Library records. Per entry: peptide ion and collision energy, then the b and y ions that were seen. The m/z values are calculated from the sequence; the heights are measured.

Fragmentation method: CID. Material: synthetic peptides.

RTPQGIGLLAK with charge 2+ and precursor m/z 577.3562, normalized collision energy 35
#1 218.150 29 <y2>
#2 258.156 6 <b2>
#3 270.648 2 <b5 2+>
#4 331.234 19 <y3>
#5 355.209 8 <b3>
#6 412.243 20 <b8 2+>
#7 444.318 8 <y4>
#8 448.782 8 <y9 2+>
#9 468.785 20 <b9 2+>
#10 483.267 25 <b4>
#11 499.306 2 <y10 2+>
#12 501.340 34 <y5>
#13 504.303 16 <b10 2+>
#14 540.289 10 <b5>
#15 614.424 3 <y6>
#16 653.373 39 <b6>
#17 671.445 12 <y7>
#18 710.394 32 <b7>
#19 823.478 96 <b8>
#20 896.556 20 <y9>
#21 936.562 100 <b9>
#22 997.604 14 <y10>
#23 1007.600 94 <b10>

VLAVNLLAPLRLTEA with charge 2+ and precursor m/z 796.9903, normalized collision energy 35
#1 284.197 3 <b3>
#2 320.145 3 <y3>
#3 383.265 3 <b4>
#4 433.229 3 <y4>
#5 435.756 2 <y8 2+>
#6 497.308 5 <b5>
#7 580.879 3 <b11 2+>
#8 589.330 15 <y5>
#9 610.392 21 <b6>
#10 637.421 11 <b12 2+>
#11 655.396 2 <y12 2+>
#12 687.945 22 <b13 2+>
#13 690.914 6 <y13 2+>
#14 702.414 14 <y6>
#15 723.476 28 <b7>
#16 747.456 3 <y14 2+>
#17 752.466 23 <b14 2+>
#18 799.467 4 <y7>
#19 870.504 100 <y8>
#20 891.566 2 <b9>
#21 983.588 53 <y9>
#22 1004.650 7 <b10>
#23 1096.672 11 <y10>
#24 1160.751 12 <b11>
#25 1210.715 18 <y11>
#26 1273.835 13 <b12>
#27 1309.784 3 <y12>
#28 1374.883 13 <b13>
#29 1380.821 3 <y13>

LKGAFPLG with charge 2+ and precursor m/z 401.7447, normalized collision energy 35
#1 189.123 3 <y2>
#2 242.186 7 <b2>
#3 286.176 31 <y3>
#4 307.687 51 <b6 2+>
#5 364.229 100 <b7 2+>
#6 370.245 17 <b4>
#7 433.245 23 <y4>
#8 517.313 27 <b5>
#9 561.303 8 <y6>
#10 614.366 14 <b6>
#11 689.398 2 <y7>
#12 727.450 4 <b7>

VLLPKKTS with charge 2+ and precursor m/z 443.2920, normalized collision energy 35
#1 207.098 2 <y2>
#2 213.160 65 <b2>
#3 280.674 13 <y5 2+>
#4 326.244 12 <b3>
#5 335.193 4 <y3>
#6 337.216 56 <y6 2+>
#7 340.247 1 <b6 2+>
#8 390.771 12 <b7 2+>
#9 393.758 17 <y7 2+>
#10 463.287 3 <y4>
#11 560.340 100 <y5>
#12 673.424 51 <y6>
#13 679.487 11 <b6>
#14 786.508 2 <y7>

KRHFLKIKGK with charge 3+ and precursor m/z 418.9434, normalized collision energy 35
#1 285.203 11 <b2>
#2 341.711 32 <b5 2+>
#3 405.758 37 <b6 2+>
#4 445.313 21 <y4>
#5 462.301 11 <b7 2+>
#6 526.348 32 <b8 2+>
#7 554.859 32 <b9 2+>
#8 563.864 100 <y9 2+>
#9 573.408 16 <y5>
#10 682.415 11 <b5>

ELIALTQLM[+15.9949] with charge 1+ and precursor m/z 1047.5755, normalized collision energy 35
#1 407.196 8 <y3>
#2 427.255 5 <b4>
#3 508.244 25 <y4>
#4 540.339 11 <b5>
#5 621.328 16 <y5>
#6 641.387 11 <b6>
#7 692.365 24 <y6>
#8 769.445 82 <b7>
#9 805.449 11 <y7>
#10 882.529 100 <b8>
#11 918.533 1 <y8>